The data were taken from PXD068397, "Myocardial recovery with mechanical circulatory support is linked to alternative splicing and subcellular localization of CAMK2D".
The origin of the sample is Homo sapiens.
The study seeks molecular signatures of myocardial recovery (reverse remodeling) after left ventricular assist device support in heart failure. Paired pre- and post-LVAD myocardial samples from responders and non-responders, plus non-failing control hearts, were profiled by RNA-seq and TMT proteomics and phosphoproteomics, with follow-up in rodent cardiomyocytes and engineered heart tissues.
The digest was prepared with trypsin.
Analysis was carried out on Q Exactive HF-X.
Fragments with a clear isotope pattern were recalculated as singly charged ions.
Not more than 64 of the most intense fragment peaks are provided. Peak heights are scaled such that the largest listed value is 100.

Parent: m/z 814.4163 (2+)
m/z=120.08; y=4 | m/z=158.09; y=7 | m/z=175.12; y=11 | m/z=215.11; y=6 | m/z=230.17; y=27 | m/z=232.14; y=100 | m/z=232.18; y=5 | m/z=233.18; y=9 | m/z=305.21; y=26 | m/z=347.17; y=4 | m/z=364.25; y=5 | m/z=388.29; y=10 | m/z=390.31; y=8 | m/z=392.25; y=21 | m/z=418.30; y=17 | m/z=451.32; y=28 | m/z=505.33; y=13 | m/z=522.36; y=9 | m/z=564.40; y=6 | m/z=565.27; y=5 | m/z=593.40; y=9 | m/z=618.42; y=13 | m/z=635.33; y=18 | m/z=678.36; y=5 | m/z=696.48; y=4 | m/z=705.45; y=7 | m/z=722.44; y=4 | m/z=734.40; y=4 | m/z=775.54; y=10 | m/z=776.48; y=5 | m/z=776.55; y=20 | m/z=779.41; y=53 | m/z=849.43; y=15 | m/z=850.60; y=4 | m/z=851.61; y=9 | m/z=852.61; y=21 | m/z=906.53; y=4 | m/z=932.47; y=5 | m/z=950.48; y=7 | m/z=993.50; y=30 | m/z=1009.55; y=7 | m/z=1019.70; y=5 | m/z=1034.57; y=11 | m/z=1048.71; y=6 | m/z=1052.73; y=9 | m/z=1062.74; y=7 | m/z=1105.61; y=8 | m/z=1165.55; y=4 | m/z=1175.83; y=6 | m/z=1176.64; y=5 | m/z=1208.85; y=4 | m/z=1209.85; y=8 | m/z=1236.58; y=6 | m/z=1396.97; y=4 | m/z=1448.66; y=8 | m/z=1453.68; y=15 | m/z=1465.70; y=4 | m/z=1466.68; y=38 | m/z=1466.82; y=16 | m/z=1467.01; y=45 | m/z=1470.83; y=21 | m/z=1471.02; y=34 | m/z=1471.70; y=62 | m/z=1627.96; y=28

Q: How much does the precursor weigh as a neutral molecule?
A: 1626.818 Da, the result of (m/z minus 1.00728) times 2.

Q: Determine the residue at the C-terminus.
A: R, arginine.

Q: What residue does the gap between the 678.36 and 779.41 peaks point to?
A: A gap of 101.05 fits threonine (T), residue mass 101.05.

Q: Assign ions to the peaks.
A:
  175.12 y1+
  232.14 y2+
  347.17 y3+
  565.27 y5+
  678.36 y6+
  779.41 y7+
  993.50 y9+
  1165.55 y11+
  1236.58 y12+
  392.25 b1+
  635.33 b4+
  734.40 b5+
  849.43 b6+
  950.48 b7+
  158.09 y1-NH3+
  215.11 y2-NH3+
  932.47 b7-H2O+
  364.25 a1+
  120.08 Imm-F
  305.21 tag ion

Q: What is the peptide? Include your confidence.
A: [TMTpro]-SAGDVDTLAFDGR (0.99)

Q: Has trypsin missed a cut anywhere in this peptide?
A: None.